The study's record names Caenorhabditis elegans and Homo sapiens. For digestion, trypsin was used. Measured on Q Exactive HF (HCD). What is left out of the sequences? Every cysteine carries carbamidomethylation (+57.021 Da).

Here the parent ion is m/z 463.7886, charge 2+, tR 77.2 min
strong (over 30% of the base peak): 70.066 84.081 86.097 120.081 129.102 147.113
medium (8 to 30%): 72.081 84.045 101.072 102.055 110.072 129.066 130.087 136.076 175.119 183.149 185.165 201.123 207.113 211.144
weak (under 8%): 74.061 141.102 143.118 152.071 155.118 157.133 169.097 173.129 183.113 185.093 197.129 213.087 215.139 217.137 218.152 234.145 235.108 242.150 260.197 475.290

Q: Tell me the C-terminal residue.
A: Lysine [K].

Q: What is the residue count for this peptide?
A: The peptide is 9 residues long.

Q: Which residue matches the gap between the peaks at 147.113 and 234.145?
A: The interval measures 87.032 and matches serine (S), residue mass 87.032.

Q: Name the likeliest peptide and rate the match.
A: PLQIAGISK
Assignment confidence: 95%

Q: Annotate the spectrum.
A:
| m/z | ion |
|---|---|
| 86.097 | immonium L/I |
| 70.066 | immonium P |
| 129.102 | y1-H2O |
| 84.081 | immonium K-NH3 |
| 147.113 | y1 |
| 183.149 | a2 |
| 130.087 | y1-NH3 |
| 84.045 | immonium Q-NH3 |
| 101.072 | immonium Q |
| 211.144 | b2 |
| 234.145 | y2 |
| 242.150 | internal IAG |
| 475.290 | y5 |

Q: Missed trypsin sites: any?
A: No.